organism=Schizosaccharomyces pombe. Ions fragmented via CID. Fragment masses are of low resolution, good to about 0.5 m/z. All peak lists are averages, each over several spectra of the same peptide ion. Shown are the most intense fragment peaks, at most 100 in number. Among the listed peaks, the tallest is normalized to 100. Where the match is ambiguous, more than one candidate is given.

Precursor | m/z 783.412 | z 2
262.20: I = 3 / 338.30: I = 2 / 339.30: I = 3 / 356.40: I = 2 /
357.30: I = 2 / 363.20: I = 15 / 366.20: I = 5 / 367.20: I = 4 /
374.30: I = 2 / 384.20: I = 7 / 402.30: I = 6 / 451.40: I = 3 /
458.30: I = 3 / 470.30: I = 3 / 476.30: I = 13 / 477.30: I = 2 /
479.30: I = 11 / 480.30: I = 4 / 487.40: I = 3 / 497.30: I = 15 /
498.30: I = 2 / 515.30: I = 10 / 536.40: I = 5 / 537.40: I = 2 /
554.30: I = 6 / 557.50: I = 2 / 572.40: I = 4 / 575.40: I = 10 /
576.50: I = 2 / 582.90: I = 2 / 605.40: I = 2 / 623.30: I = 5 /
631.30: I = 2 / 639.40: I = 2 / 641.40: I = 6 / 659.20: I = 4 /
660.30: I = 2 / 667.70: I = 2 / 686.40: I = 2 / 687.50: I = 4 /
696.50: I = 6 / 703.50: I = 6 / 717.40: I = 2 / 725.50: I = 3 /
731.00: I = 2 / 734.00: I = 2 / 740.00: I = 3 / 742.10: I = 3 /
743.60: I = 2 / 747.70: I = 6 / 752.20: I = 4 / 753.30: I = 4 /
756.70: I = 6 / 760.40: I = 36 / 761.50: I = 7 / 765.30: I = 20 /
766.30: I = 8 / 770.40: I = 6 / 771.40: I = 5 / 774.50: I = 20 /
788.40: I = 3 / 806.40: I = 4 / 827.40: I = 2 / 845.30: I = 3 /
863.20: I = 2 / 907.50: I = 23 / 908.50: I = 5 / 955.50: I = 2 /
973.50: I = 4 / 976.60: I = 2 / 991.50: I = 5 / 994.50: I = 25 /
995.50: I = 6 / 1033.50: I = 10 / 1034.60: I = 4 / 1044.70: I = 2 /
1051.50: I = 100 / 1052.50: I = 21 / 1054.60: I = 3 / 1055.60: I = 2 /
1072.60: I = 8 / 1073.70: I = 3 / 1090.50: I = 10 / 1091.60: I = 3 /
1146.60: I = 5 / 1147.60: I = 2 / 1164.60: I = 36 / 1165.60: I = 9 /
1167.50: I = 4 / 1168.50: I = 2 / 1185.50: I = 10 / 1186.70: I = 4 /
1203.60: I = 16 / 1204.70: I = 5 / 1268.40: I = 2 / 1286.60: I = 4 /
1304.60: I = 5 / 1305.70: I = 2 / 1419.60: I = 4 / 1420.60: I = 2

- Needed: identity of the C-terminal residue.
  Lysine, i.e. K.

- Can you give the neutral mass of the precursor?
  Multiplying (m/z − 1.00728) by 2 gives a neutral mass of 1564.809 Da.

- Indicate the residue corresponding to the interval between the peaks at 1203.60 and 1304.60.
  Peak-to-peak difference 101.00; matches threonine (T), residue mass 101.05.

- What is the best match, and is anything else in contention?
  SSGGLLGSFGQVLTDK [99%]

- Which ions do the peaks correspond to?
  * 1051.50 = y10
* 1164.60 = y11
* 760.40 = y7
* 994.50 = y9
* 907.50 = y8
* 1052.50 = y10 13C
* 774.50 = precursor-18^2
* 1203.60 = b13
* 363.20 = y3
* 497.30 = b6-18
* 476.30 = y4
* 515.30 = b6
* 575.40 = y5
* 1185.50 = b13-18
* 1033.50 = y10-18
* 1090.50 = b12
* 1165.60 = y11 13C
* 1072.60 = b12-18
* 761.50 = y7 13C
* 384.20 = b5-18
* 641.40 = b8-18
* 703.50 = y6
* 554.30 = b7-18
* 402.30 = b5
* 995.50 = y9 13C
* 1146.60 = y11-18
* 991.50 = b11
* 908.50 = y8 13C
* 1204.70 = b13 13C
* 1304.60 = b14
* 1419.60 = b15
* 806.40 = b9
* 973.50 = b11-18
* 1034.60 = y10-18 13C
* 1286.60 = b14-18
* 572.40 = b7
* 788.40 = b9-18
* 845.30 = b10-18
* 458.30 = y4-18
* 262.20 = y2
* 1091.60 = b12 13C
* 1073.70 = b12-18 13C
* 639.40 = y12^2
* 1420.60 = b15 13C
* 1305.70 = b14 13C
* 631.30 = a8
* 477.30 = y4 13C
* 498.30 = b6-18 13C
* 576.50 = y5 13C

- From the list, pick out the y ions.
  y2, y3, y4, y5, y6, y7, y8, y9, y10, y11 and y12.

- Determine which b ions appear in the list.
  b5, b6, b7, b9, b11, b12, b13, b14 and b15.

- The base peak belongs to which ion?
  m/z 1051.50 represents y10, namely the last 10 residues (GSFGQVLTDK), charge 1+.